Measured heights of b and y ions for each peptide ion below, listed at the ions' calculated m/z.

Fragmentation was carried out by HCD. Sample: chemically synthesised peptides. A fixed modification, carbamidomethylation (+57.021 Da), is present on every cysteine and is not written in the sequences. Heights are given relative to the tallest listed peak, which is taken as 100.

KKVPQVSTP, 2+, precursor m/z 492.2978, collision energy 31
116.071 [100] (y1)
868.525 [37] (b8)
217.118 [27] (y2)
356.266 [26] (b3)
680.445 [19] (b6)
434.766 [14] (b8(2+))
767.477 [11] (b7)
257.197 [8] (b2)
581.377 [8] (b5)
628.330 [7] (y6)
340.726 [5] (b6(2+))
384.242 [5] (b7(2+))

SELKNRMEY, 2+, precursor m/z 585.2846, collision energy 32
840.403 [100] (y6)
712.308 [89] (y5)
217.082 [85] (b2)
477.247 [68] (y7(2+))
953.487 [67] (y7)
420.705 [28] (y6(2+))
494.748 [27] (b8(2+))
182.081 [17] (y1)
364.706 [12] (b6(2+))
598.265 [10] (y4)
330.166 [7] (b3)
541.769 [7] (y8(2+))
728.405 [6] (b6)
430.226 [5] (b7(2+))
859.445 [4] (b7)
988.488 [4] (b8)

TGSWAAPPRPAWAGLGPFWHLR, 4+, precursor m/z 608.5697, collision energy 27
620.006 [100] (y16(3+))
667.364 [40] (y18(3+))
643.685 [37] (y17(3+))
929.505 [35] (y16(2+))
456.746 [28] (y7(2+))
855.462 [27] (y6)
428.235 [25] (y6(2+))
912.484 [25] (y7)
729.390 [15] (y19(3+))
880.978 [14] (y15(2+))
159.076 [13] (b2)
965.023 [11] (y17(2+))
425.262 [9] (y3)
246.108 [8] (b3)
503.225 [8] (b5)
611.341 [8] (y4)
758.410 [8] (y5)
1000.542 [8] (y18(2+))
175.119 [7] (y1)
1082.589 [7] (y9)
288.203 [6] (y2)
541.798 [6] (y9(2+))
574.262 [5] (b6)
777.408 [5] (y21(3+))
432.188 [4] (b4)
513.288 [4] (y8(2+))
577.317 [4] (y10(2+))
832.452 [3] (y14(2+))
1025.568 [3] (y8)
1093.582 [3] (y19(2+))

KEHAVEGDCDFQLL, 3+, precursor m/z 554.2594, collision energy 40
132.102 [100] (y1)
571.233 [83] (b10(2+))
245.186 [51] (y2)
565.309 [48] (b5)
1141.458 [43] (b10)
433.704 [42] (b8(2+))
466.241 [34] (b4)
694.352 [30] (b6)
866.400 [30] (b8)
395.204 [27] (b3)
513.719 [19] (b9(2+))
258.145 [13] (b2)
751.373 [12] (b7)
644.767 [11] (b11(2+))
347.680 [8] (b6(2+))
1288.526 [7] (b11)
1026.431 [6] (b9)
376.190 [4] (b7(2+))

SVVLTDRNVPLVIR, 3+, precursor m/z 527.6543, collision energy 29
697.928 [100] (y12(2+))
648.393 [47] (y11(2+))
591.851 [29] (y10(2+))
187.108 [28] (b2)
597.408 [26] (y5)
299.208 [13] (y5(2+))
286.176 [11] (b3)
483.814 [4] (y8(2+))
541.327 [4] (y9(2+))
885.479 [4] (b8)
175.119 [3] (y1)
387.271 [3] (y3)
500.355 [3] (y4)
984.547 [2] (b9)
443.243 [1] (b8(2+))
492.777 [1] (b9(2+))

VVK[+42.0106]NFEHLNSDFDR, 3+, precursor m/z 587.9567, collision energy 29
782.363 [100] (y12(2+))
697.310 [30] (y11(2+))
831.897 [26] (y13(2+))
753.316 [14] (y6)
199.144 [11] (b2)
640.289 [10] (y10(2+))
866.400 [10] (y7)
502.233 [8] (y8(2+))
175.119 [7] (y1)
437.214 [7] (y3)
1003.459 [7] (y8)
369.250 [5] (b3)
639.273 [5] (y5)
566.755 [3] (y9(2+))
1132.502 [3] (y9)
448.735 [2] (b7(2+))
1279.570 [2] (y10)
552.241 [1] (y4)
1393.613 [1] (y11)

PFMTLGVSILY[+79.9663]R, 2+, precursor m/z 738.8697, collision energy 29
887.439 [100] (y7)
731.349 [58] (y5)
245.128 [48] (b2)
1000.523 [46] (y8)
1232.611 [46] (y10)
1101.570 [45] (y9)
376.169 [20] (b3)
830.417 [15] (y6)
477.217 [13] (b4)
590.301 [12] (b5)
175.119 [10] (y1)
1379.679 [9] (y11)
531.233 [7] (y3)

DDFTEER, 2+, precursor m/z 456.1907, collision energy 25
534.252 [100] (y4)
681.320 [79] (y5)
231.061 [44] (b2)
433.204 [42] (y3)
341.164 [28] (y5(2+))
304.162 [17] (y2)
378.130 [9] (b3)
175.119 [7] (y1)
479.177 [5] (b4)
796.347 [3] (y6)
398.677 [1] (y6(2+))

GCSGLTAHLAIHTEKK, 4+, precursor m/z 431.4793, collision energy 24
502.619 [100] (y14(3+))
624.857 [24] (y11(2+))
473.609 [21] (y13(3+))
218.059 [17] (b2)
538.814 [9] (y9(2+))
574.333 [9] (y10(2+))
454.602 [8] (y12(3+))
416.907 [6] (y11(3+))
681.399 [6] (y12(2+))
147.113 [5] (y1)
505.298 [5] (y4)
275.208 [4] (y2)
709.909 [4] (y13(2+))
413.743 [3] (y7(2+))
470.285 [3] (y8(2+))
321.682 [2] (y5(2+))
359.545 [2] (y9(3+))
642.357 [2] (y5)
826.478 [2] (y7)
305.091 [1] (b3)

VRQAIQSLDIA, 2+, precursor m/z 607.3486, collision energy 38
1011.558 [100] (b9)
568.357 [39] (b5)
696.415 [29] (b6)
783.447 [22] (b7)
455.272 [21] (b4)
203.139 [16] (y2)
256.177 [6] (b2)
384.235 [5] (b3)
392.227 [5] (b7(2+))
896.531 [5] (b8)
284.682 [3] (b5(2+))
348.711 [3] (b6(2+))

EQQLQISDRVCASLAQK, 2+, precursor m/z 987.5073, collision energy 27
346.208 [100] (y3)
1699.843 [93] (b15)
1032.562 [86] (y9)
275.171 [76] (y2)
546.325 [62] (y5)
386.167 [55] (b3)
1234.621 [55] (y11)
1628.806 [52] (b14)
1347.705 [48] (y12)
1475.763 [48] (y13)
850.425 [45] (b15(2+))
858.957 [45] (y15(2+))
147.113 [38] (y1)
794.927 [38] (y14(2+))
1197.622 [38] (b10)
1428.690 [38] (b12)
459.293 [34] (y4)
740.394 [31] (b6)
914.455 [31] (b16(2+))
499.251 [28] (b4)
617.362 [28] (y6)
777.392 [28] (y7)
627.310 [24] (b5)
922.986 [24] (y16(2+))
1515.722 [24] (b13)
258.108 [21] (b2)
942.453 [21] (b8)
738.385 [17] (y13(2+))
876.461 [17] (y8)
1357.653 [17] (b11)
1827.902 [17] (b16)
714.849 [14] (b12(2+))

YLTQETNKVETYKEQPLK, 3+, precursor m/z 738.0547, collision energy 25
968.505 [100] (y16(2+))
277.155 [31] (b2)
853.952 [23] (y14(2+))
917.981 [23] (y15(2+))
738.906 [15] (y12(2+))
789.430 [15] (y13(2+))
147.113 [8] (y1)
357.250 [8] (y3)